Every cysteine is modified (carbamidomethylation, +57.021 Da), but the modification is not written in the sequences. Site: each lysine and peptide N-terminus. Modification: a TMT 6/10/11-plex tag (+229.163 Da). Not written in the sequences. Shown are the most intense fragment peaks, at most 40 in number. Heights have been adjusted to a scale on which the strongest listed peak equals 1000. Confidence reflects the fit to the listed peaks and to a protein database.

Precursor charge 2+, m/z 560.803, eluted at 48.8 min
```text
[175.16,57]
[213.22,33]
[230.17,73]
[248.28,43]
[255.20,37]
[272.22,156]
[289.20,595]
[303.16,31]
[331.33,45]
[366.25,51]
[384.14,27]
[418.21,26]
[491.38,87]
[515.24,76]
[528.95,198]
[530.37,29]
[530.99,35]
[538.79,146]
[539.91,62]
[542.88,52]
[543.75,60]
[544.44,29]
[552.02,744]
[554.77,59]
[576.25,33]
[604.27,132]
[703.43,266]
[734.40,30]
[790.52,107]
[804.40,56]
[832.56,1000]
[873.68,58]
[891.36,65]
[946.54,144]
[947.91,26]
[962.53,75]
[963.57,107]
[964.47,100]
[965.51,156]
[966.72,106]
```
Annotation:
* 175.16 = y1
* 289.20 = y2
* 418.21 = y3
* 790.52 = y6
* 331.33 = b1
* 491.38 = b2
* 604.27 = b3
* 703.43 = b4
* 832.56 = b5
* 946.54 = b6
* 272.22 = y2-NH3
* 552.02 = precursor-H2O 2+
Rank 1: TCIVENR (prob. 0.99)
Modified residues: only the fixed ones; Molecular formula: C43[13C]4H82N13[15N]O15S; Intensity explained: 64%; Backbone bonds with an ion: 6 of 6; From protein: S-adenosylmethionine synthase (PAPYR_3833, A0ABQ8UNS9); Protein positions: 94-100; Taxon: Paratrimastix pyriformis; Stretches of unproven order: none

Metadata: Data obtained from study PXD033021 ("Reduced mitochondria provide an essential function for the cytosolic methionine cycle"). The sample was obtained from Paratrimastix pyriformis. Conditions of this sample: material: cells; tmt channels: differential centrifugation subcellular fractions (LOPIT). Digested with trypsin. Run on Orbitrap Fusion, fragmented with CID. Fragment tolerance: 0.5 m/z.